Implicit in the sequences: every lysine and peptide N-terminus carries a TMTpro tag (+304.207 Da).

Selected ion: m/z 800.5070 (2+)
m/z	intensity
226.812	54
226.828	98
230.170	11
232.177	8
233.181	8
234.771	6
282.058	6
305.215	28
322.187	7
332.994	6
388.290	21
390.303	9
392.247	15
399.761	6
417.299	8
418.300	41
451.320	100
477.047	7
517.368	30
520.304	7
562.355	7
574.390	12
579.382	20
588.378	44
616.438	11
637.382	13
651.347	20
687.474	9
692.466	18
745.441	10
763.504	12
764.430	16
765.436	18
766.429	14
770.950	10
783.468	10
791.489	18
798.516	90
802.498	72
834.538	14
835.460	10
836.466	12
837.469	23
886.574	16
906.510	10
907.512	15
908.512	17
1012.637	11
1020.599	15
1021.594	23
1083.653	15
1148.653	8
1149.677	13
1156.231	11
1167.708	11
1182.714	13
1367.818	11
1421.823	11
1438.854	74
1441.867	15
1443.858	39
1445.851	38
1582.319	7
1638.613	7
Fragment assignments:
- y1+, 451.320
- y4+, 798.516
- b5+, 802.498
- y2+, 588.378
- b1+, 418.300
- b2+, 517.368
- cleaved tag, 305.215
- y7+, 1083.653
- y8+, 1182.714
- b3+, 574.390
- b7+, 1012.637
- a1+, 390.303
- b4+, 687.474
- y4++, 399.761
Call: LVGLDPIHK [0.99]
Calculated mass: 1599.0005 Da
Precursor error: -0.7 ppm
Backbone bonds with an ion: 7 of 8
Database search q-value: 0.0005
Source protein: ATP-dependent zinc metalloprotease FtsH 1 (ftsH1, Q6MLS7)
Residues: 436-444
Species: Bdellovibrio bacteriovorus
Measured neutral mass: 1598.999 Da
Probable co-eluting peptide: SQMLAALQK (2+), giving b2+ 520.304, y2+ 579.382, b3+ 651.347, y3+ 692.466, y4+ 763.504, b4+ 764.430, y5+ 834.538, b6+ 906.510

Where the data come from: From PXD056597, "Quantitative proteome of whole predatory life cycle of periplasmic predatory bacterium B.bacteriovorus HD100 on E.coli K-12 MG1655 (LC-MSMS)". The sample was sourced from Bdellovibrio bacteriovorus HD100. The sample: strain: HD100 and K-12 MG1655; material: cell pellet; genotype: wild type; medium: Ca/HEPES buffer. The proteins were cleaved with trypsin. Run on Orbitrap Fusion Lumos.